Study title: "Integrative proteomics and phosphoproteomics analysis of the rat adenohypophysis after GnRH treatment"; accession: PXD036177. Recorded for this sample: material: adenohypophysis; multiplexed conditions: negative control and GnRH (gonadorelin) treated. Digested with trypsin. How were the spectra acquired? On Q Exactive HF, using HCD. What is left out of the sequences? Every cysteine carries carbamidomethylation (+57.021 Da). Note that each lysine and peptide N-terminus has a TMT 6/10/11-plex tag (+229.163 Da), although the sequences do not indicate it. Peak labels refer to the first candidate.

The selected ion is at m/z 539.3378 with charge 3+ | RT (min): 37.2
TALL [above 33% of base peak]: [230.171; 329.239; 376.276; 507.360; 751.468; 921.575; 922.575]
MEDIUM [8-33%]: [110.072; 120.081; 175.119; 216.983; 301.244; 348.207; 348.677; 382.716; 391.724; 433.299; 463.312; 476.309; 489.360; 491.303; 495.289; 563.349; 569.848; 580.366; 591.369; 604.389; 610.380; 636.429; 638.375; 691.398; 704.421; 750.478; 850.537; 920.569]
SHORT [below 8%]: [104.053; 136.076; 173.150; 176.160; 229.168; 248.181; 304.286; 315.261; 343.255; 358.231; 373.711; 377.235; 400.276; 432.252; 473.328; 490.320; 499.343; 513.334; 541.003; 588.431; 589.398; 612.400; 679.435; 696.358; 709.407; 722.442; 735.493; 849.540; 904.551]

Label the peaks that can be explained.
Imm-H: 110.072
Imm-F: 120.081
intact tag: 230.171
b4²⁺: 348.207
b1: 358.231
y1: 376.276
b5-H2O²⁺: 382.716
b5²⁺: 391.724
b6-H2O²⁺: 432.252
y2: 489.360
b2: 495.289
y3: 636.429
y4: 735.493

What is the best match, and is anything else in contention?
  QHLSSVVFIK (0.99)

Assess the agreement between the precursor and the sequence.
Expected m/z 539.3360; deviation +3.3 ppm.